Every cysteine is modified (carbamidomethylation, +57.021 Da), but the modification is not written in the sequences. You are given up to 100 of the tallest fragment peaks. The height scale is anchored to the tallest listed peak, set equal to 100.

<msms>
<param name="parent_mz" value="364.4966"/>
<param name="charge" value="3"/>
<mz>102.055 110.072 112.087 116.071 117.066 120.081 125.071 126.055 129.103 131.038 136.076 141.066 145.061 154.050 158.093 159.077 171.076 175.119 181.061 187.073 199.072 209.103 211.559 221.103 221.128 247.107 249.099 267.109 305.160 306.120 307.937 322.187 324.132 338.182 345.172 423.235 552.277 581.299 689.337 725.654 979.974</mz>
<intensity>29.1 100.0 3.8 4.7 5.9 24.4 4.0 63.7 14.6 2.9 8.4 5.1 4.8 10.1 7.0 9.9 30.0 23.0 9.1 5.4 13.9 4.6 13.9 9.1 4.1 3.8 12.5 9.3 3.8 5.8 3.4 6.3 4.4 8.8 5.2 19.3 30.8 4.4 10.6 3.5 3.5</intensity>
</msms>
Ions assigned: 102.055 a1, 110.072 H immonium, 112.087 R-NH3 immonium, 117.066 SG-CO internal, 120.081 F immonium, 145.061 SG internal, 158.093 y1-NH3, 159.077 GE-CO internal, 175.119 y1, 187.073 GE internal, 199.072 b2-H2O, 249.099 EH-H2O internal, 267.109 EH internal, 305.160 y2-NH3, 306.120 GEH-H2O internal, 322.187 y2, 324.132 GEH internal, 345.172 y5++, 423.235 y3, 552.277 y4, 689.337 y5
Best candidate: ESGEHETFR (99%)
Mods: none
Matched intensity: 61%
Bonds covered: 5 of 8
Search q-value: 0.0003
Source protein: Transcription termination/antitermination protein NusA (nusA, Q0K9B8)
Organism: Cupriavidus necator
Observed mass: 1090.468 Da

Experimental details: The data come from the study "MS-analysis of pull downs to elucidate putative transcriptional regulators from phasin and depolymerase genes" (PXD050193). Sample source (organism): Cupriavidus necator H16. The sample: strain: Re2058/pCB113 (derived from H16); material: promoter pull-down eluate from crude protein extract; medium: mineral salts medium with canola oil and urea; treatment: promoter DNA pull-down. The proteins underwent trypsin digestion. The mass spectrometer used for acquisition was Q Exactive HF. Note that fragments of known charge are reported as if singly charged.